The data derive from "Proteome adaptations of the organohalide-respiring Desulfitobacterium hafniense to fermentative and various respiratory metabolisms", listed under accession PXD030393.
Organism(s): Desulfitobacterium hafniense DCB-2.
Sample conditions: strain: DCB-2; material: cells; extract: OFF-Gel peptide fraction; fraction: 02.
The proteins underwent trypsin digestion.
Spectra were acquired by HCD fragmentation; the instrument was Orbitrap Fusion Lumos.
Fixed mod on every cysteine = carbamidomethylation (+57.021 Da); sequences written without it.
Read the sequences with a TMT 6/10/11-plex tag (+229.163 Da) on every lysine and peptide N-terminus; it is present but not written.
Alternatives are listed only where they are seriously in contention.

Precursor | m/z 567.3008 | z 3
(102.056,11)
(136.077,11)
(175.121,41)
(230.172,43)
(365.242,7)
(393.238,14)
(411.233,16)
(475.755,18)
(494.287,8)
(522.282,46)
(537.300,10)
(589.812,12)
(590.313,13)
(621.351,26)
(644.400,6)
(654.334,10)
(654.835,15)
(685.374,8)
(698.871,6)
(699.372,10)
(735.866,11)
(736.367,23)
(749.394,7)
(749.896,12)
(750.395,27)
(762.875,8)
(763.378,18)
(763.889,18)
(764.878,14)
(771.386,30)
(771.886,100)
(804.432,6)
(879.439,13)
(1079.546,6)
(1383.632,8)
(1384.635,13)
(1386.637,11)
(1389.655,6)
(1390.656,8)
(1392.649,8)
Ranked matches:
1) YEVEECKER (near certain, 99%)
Modified residues: only the fixed ones
Mass error: +9.0 ppm
Intensity explained: 54%
Bond coverage: 7 of 8
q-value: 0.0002
Protein match: DNA-directed RNA polymerase subunit beta (rpoB, B8G1V8)
Neutral mass: 1698.881 Da
Residues whose order the peaks leave open: C6-K7
Identified fragments: 175.12 (y1 +R), 411.23 (y4²⁺ +CKE), 475.76 (y5²⁺ +E), 1079.55 (y6 +E), 589.81 (y7²⁺ +V), 654.33 (y8²⁺ +E), 393.24 (b1 +Y), 522.28 (b2 +E), 621.35 (b3 +V), 750.40 (b4 +E), 879.44 (b5 +E), 698.87 (b7²⁺ +CK), 644.40 (y3-NH3), 804.43 (y4-NH3), 365.24 (a1), 494.29 (a2), 102.06 (imm(E)), 136.08 (imm(Y)), 230.17 (tag ion), 590.31 (y7²⁺+i), 654.84 (y8²⁺+i), 699.37 (b7²⁺+i)